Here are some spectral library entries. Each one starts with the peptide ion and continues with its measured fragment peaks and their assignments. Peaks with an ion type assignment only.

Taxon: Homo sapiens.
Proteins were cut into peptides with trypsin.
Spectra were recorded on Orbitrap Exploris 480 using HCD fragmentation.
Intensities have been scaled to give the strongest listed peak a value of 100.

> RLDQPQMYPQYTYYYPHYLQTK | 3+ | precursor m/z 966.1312
```
136.076 | 100.0 (immonium Y)
147.113 | 11.2 (y1)
198.124 | 11.0 (int(QP-28))
226.120 | 53.0 (int(QP))
248.161 | 13.9 (y2)
369.698 | 17.5 (b6^2)
385.219 | 18.9 (b3)
389.182 | 16.1 (int(YPQ))
395.218 | 11.1 (y6^2)
428.181 | 12.0 (int(YTY))
443.743 | 17.6 (y7^2)
489.302 | 11.6 (y4)
513.279 | 24.4 (b4)
516.748 | 17.5 (b8^2)
738.392 | 33.7 (b6)
789.422 | 15.4 (y6)
841.435 | 19.8 (a7)
869.428 | 58.5 (b7)
886.479 | 54.0 (y7)
1004.500 | 33.9 (a8)
1032.498 | 83.1 (b8)
1049.541 | 17.4 (y8)
1212.608 | 25.1 (y9)
1247.590 | 11.2 (y19-18^2)
1257.619 | 23.7 (b10)
1375.680 | 18.6 (y10)
1864.892 | 12.7 (y14)
```
Confidence: very high, 99%